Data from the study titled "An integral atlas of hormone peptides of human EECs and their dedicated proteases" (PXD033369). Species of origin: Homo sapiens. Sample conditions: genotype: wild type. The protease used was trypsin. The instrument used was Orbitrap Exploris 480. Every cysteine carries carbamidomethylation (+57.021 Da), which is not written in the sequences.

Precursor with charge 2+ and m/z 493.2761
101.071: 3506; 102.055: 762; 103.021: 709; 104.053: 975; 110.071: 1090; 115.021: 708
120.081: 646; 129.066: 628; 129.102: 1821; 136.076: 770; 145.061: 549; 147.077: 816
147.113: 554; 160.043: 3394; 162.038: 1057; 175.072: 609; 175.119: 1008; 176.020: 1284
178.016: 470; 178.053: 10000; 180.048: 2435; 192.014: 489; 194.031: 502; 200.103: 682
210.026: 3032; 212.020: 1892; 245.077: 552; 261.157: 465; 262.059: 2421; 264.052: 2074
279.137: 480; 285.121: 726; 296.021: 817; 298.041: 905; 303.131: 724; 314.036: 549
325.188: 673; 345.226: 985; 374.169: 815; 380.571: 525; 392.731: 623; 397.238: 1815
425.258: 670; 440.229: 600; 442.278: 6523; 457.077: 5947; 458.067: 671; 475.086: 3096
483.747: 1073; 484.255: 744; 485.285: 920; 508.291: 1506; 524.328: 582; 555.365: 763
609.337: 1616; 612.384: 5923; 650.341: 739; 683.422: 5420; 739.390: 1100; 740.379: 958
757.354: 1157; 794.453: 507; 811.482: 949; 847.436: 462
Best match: SSQAGIPVRA 0.99
Modifications: none
Mass error: +2.4 ppm
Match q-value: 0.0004
Source protein: Neuropeptide W (NPW, Q8N729)
Observed mass: 984.538 Da
Peptide ends: one end was not made by the enzyme
Order not shown by the fragments: V8-A10
Fragment assignments:
101.071,imm Q
147.077,a2+
175.072,b2+
285.121,b3-H2O+
303.131,b3+
345.226,y3+
374.169,b4+
442.278,y4+
555.365,y5+
612.384,y6+
683.422,y7+
794.453,y8-NH3+
811.482,y8+